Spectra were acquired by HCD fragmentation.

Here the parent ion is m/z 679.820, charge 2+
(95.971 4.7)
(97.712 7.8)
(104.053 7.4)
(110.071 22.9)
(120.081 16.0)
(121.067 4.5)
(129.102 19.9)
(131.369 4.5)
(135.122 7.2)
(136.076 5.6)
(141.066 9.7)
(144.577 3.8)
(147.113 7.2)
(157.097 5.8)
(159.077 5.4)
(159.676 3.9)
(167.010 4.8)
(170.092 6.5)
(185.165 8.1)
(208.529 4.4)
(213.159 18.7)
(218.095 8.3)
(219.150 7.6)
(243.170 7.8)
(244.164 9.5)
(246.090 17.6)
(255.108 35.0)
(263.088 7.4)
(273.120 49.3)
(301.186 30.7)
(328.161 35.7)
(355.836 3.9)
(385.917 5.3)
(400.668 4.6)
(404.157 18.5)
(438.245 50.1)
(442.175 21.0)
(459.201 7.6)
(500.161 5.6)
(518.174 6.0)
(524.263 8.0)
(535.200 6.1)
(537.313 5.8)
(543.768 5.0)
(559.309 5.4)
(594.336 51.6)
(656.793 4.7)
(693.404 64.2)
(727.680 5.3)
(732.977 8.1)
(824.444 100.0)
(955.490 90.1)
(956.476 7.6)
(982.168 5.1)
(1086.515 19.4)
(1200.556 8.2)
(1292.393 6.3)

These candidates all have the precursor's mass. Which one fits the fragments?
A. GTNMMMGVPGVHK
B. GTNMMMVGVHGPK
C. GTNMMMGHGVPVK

Select B (GTNMMMVGVHGPK).

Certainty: 99%
Ions assigned: immonium M 104.053; immonium H 110.071; y_1-H2O 129.102; b_2-H2O 141.066; y_1 147.113; internal VG 157.097; b_2 159.077; internal NM-CO 218.095; y_2 244.164; internal NM 246.090; b_3-H2O 255.108; internal MM 263.088; b_3 273.120; y_3 301.186; b_4 404.157; y_4 438.245; b_5-NH3 518.174; b_5 535.200; y_5 537.313; y_10 2+ 543.768; y_6 594.336; y_7 693.404; y_8 824.444; y_9 955.490; y_10 1086.515; y_11 1200.556